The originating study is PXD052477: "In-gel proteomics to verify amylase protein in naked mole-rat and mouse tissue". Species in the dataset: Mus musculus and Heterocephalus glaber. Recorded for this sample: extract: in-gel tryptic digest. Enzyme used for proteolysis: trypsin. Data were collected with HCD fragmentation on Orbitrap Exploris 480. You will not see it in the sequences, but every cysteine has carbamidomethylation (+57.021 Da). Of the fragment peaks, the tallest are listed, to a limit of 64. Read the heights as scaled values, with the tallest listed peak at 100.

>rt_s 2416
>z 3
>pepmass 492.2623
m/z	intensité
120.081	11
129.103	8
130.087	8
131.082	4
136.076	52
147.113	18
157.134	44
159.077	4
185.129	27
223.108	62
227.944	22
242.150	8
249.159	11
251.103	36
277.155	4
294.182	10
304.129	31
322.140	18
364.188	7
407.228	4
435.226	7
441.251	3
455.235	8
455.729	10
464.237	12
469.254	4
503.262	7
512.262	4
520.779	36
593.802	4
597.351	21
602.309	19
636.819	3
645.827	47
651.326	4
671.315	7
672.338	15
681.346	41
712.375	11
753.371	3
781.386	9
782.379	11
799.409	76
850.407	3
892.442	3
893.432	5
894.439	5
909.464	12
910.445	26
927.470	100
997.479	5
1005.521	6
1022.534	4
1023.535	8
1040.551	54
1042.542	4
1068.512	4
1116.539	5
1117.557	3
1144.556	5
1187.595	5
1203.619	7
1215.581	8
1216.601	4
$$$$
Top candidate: IASYLQSDRFFK, probability 99%
PTMs: none | Share of listed intensity explained: 87%
Assigned peaks: 147.113 is y1, 294.182 is y2, 441.251 is y3, 597.351 is y4, 712.375 is y5, 799.409 is y6, 927.470 is y7, 464.237 is y7++, 1040.551 is y8, 520.779 is y8++, 1203.619 is y9, 602.309 is y9++, 645.827 is y10++, 681.346 is y11++, 185.129 is b2, 435.226 is b4, 129.103 is y1-H2O, 130.087 is y1-NH3, 277.155 is y2-NH3, 782.379 is y6-NH3, 909.464 is y7-H2O, 910.445 is y7-NH3, 455.235 is y7-H2O++, 455.729 is y7-NH3++, 1022.534 is y8-H2O, 1023.535 is y8-NH3, 512.262 is y8-NH3++, 593.802 is y9-NH3++, 636.819 is y10-H2O++, 672.338 is y11-H2O++, 157.134 is a2, 407.228 is a4, 131.082 is int AS-CO, 159.077 is int AS, 223.108 is int SY-CO, 242.150 is int LQ, 251.103 is int SY, 304.129 is int ASY-H2O, 322.140 is int ASY, 364.188 is int SYL, 120.081 is imm. F, 136.076 is imm. Y